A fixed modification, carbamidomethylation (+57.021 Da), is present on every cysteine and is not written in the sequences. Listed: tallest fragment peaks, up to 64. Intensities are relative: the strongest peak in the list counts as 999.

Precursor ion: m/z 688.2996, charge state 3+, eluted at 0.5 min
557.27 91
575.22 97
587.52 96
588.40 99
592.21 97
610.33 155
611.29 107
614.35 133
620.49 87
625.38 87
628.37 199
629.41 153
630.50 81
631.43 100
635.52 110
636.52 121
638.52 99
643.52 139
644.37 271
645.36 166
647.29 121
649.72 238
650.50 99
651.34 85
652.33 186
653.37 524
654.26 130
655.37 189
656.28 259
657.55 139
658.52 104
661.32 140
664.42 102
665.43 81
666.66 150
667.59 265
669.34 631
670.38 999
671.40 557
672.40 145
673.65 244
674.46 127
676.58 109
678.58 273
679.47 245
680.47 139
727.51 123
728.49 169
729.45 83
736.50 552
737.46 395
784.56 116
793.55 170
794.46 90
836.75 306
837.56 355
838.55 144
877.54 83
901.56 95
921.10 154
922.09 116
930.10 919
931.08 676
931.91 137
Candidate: no reliable match
Precursor neutral mass: 2061.877 Da

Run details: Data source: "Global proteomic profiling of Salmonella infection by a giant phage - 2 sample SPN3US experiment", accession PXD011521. The proteins were cleaved with trypsin. Source instrument: LTQ Orbitrap Velos. Fragment tolerance: 0.5 m/z.